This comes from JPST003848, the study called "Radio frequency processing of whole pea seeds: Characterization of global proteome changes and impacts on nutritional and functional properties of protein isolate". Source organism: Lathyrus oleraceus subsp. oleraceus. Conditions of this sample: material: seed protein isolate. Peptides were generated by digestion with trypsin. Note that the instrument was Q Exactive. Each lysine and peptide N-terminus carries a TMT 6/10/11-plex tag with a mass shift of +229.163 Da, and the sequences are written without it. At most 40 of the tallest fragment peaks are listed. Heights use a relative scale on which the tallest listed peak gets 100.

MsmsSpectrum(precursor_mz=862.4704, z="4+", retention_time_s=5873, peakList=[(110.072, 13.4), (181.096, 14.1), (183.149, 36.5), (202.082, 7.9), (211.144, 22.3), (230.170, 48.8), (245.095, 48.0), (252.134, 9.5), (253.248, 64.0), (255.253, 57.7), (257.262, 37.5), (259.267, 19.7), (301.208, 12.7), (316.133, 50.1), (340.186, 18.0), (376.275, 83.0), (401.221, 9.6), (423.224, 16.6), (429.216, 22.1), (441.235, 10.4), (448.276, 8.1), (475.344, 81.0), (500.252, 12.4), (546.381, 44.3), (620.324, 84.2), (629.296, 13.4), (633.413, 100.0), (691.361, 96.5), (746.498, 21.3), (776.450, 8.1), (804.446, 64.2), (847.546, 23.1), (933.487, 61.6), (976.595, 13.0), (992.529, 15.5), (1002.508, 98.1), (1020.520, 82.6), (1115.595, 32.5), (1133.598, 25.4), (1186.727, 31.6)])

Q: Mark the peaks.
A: 376.275 y1 +K | 475.344 y2 +V | 546.381 y3 +A | 633.413 y4 +S | 746.498 y5 +L | 847.546 y6 +T | 976.595 y7 +E | 1186.727 y9 +PI | 301.208 b1 +A | 448.276 b2 +F | 620.324 b4 +GD | 691.361 b5 +A | 804.446 b6 +L | 933.487 b7 +E | 1020.520 b8 +S | 1133.598 b9 +I | 1002.508 b8-H2O | 1115.595 b9-H2O | 776.450 a6 | 992.529 a8 | 183.149 int. IP-CO | 202.082 int. NS | 211.144 int. IP | 245.095 int. PM(ox) | 316.133 int. PM(ox)A | 340.186 int. PIE | 429.216 int. IPM(ox)A | 441.235 int. PIET | 500.252 int. PM(ox)ALA | 629.296 int. PM(ox)ALAE | 230.170 whole tag

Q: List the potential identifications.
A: AFGDALESIPM(ox)ALAENSGLQPIETLSAVK (confident, 99%)

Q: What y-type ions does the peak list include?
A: y1, y2, y3, y4, y5, y6, y7 and y9.

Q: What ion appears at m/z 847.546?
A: At m/z 847.546 the ion is y6, which denotes the last 6 residues (TLSAVK), charge 1+.